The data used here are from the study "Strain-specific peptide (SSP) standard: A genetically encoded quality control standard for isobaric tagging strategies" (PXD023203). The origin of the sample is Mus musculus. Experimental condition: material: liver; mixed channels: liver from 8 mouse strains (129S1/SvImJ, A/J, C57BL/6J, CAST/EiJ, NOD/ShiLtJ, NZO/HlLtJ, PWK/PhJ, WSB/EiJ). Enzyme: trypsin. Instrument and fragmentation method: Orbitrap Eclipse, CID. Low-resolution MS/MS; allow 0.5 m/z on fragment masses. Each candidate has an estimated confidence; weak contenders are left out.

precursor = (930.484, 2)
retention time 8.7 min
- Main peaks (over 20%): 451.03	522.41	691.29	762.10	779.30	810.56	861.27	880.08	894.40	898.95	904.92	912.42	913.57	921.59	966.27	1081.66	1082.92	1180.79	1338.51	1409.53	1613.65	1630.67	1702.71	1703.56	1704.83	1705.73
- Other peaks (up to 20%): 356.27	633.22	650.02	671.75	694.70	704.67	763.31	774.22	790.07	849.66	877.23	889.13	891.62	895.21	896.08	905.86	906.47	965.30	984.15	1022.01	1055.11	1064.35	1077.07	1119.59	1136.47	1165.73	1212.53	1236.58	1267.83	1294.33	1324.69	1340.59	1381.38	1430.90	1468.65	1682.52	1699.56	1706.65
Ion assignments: {"451.03": "y1 +K[+304.2071]", "522.41": "y2 +A", "779.30": "y4 +QE", "894.40": "y5 +D", "965.30": "y6 +A", "1180.79": "y8 +SQ", "1324.69": "y10 +GS", "1468.65": "y12 +GS", "966.27": "b8", "1081.66": "b9 +D", "1338.51": "b11 +QE", "1409.53": "b12 +A", "633.22": "y3-18", "1064.35": "b9-17", "877.23": "b7-18 or y5-17", "921.59": "parent-18(2+)"}
Candidate: [+304.2071]-SGSGSSQADQEAK[+304.2071]
Match confidence: 0.99
Alternatives: -
Modifications: a TMTpro tag on the N-terminus and a TMTpro tag on K13; Theoretical neutral mass: 1858.9518 Da; Bond coverage: 8 of 12; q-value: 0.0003; Residues the ladder does not order: G2-S3, G4-S5, S6-Q7, Q10-E11